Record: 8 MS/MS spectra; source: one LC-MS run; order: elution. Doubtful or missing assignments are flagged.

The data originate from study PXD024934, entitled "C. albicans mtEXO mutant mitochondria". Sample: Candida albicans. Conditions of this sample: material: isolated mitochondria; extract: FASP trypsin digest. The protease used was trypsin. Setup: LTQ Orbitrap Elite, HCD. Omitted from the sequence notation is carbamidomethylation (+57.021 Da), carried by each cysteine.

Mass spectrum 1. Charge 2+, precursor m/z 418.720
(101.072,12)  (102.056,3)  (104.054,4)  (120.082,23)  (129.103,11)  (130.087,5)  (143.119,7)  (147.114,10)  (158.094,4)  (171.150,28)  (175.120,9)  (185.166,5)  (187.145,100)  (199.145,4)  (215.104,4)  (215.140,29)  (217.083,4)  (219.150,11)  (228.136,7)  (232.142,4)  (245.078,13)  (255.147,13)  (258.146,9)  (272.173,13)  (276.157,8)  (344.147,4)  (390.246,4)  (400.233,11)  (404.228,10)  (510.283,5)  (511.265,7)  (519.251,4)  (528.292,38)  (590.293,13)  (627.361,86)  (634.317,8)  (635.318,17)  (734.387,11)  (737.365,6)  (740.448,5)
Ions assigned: 120.082 imm. F, 158.094 y1-17, 175.120 y1, 219.150 a2, 404.228 y4, 519.251 y5, 590.293 y6, 737.365 y7
Interpretation: VFADAASR
Estimated probability: 0.90
Lower-ranked matches: n/a
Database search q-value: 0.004
Protein: Nucleoporin NUP188 (NUP188, A0A1D8PEL3)
Residues: 795-802
Order not shown by the fragments: A5-S7

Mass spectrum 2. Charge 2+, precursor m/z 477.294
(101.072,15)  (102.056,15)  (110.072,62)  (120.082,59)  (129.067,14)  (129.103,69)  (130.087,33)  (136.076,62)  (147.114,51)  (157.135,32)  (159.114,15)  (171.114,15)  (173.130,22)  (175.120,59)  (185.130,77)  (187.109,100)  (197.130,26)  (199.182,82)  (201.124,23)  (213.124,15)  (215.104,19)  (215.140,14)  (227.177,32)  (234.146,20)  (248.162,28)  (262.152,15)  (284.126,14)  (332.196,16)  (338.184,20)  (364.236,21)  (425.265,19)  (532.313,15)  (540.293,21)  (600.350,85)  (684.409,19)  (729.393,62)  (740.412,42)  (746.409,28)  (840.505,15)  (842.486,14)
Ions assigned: 120.082 imm. F, 129.103 y1-18, 130.087 y1-17, 147.114 y1, 157.135 a2, 185.130 b2, 332.196 b3, 840.505 y7
Interpretation: IAFFKSLK
Estimated probability: 0.45
Lower-ranked matches: n/a

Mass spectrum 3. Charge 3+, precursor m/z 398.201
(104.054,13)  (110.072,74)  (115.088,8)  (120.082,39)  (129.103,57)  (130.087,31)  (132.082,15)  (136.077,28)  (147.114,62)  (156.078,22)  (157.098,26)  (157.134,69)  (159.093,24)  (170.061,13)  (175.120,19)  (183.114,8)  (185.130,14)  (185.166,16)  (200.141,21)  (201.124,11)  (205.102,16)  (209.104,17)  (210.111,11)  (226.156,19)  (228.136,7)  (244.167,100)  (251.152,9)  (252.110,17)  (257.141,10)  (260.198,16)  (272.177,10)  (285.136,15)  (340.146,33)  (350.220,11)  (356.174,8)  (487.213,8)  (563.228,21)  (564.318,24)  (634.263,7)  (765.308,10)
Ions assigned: 129.103 y1-18, 130.087 y1-17, 147.114 y1, 260.198 y2
Interpretation: TCETQLEAIK
Estimated probability: 0.35
Lower-ranked matches: LEFDESIDPK (prob. 0.10)
Different peptides fit this precursor.

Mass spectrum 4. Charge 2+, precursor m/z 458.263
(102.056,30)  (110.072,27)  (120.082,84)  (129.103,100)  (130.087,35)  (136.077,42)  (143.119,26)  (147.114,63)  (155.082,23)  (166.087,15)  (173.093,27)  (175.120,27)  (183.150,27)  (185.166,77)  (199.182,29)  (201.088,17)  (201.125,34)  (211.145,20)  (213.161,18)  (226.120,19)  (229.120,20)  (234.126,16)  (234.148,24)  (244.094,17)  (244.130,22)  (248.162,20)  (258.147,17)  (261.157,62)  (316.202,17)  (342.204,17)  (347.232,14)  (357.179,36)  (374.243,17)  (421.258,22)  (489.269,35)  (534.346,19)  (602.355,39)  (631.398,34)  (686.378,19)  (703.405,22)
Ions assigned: 102.056 a1, 129.103 y1-18, 130.087 y1-17, 147.114 y1, 173.093 a2, 201.088 b2, 244.130 y2-17, 261.157 y2, 342.204 internal ILD, 374.243 y3, 489.269 y4, 602.355 y5
Interpretation: EAILDINK
Estimated probability: 0.85
Lower-ranked matches: EAILDLNK (prob. 0.15)
I/L variants: identical fragment masses.
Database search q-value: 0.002
Order not shown by the fragments: E1-A2

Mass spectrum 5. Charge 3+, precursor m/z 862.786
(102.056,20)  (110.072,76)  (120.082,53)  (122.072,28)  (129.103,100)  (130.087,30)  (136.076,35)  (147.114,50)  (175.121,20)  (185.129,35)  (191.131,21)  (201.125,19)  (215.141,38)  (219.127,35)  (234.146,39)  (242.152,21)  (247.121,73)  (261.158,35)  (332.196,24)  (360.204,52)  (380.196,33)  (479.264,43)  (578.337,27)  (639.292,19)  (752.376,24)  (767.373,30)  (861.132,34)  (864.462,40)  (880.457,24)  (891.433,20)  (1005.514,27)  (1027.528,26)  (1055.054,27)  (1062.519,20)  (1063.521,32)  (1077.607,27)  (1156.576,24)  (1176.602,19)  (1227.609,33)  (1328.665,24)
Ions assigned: none made
Interpretation: no reliable match

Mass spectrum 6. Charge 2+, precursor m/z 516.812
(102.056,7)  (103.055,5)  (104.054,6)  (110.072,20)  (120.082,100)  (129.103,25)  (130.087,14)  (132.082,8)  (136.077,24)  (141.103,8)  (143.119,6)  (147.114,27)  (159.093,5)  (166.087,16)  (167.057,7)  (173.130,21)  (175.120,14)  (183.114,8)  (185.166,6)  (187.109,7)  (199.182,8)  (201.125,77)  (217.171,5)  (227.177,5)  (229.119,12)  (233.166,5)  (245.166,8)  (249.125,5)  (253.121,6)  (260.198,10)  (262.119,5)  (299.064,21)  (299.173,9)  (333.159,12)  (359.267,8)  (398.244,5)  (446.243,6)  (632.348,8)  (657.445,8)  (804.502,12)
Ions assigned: 120.082 imm. F, 129.103 y1-18, 130.087 y1-17, 147.114 y1, 201.125 a2, 229.119 b2, 260.198 y2, 262.119 internal FN, 299.173 internal NAI, 333.159 internal FNA, 359.267 y3, 398.244 internal NAIV, 446.243 internal LFNA, 804.502 y7
Interpretation: DLFNAIVIK
Estimated probability: 0.65
Lower-ranked matches: n/a

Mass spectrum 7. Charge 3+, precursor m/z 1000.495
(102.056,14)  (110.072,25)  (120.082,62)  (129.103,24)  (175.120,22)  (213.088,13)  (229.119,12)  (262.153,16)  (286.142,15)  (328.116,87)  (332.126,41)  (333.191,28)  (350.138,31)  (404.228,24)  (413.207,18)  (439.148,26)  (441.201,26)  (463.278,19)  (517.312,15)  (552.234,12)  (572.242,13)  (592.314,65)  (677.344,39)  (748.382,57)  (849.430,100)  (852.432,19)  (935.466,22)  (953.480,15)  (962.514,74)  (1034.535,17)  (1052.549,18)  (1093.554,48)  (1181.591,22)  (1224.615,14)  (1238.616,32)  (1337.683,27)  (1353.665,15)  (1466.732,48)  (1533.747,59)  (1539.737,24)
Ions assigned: none made
Interpretation: unassigned

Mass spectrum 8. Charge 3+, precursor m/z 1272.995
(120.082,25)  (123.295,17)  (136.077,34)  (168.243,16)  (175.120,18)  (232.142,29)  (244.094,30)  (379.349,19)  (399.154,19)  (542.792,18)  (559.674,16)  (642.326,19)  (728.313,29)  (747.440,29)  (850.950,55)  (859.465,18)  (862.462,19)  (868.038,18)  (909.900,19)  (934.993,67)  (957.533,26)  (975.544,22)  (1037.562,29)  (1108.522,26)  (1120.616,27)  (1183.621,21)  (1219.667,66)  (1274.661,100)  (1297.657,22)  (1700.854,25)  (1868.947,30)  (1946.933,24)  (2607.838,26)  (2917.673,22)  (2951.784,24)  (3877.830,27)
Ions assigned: none made
Interpretation: no reliable match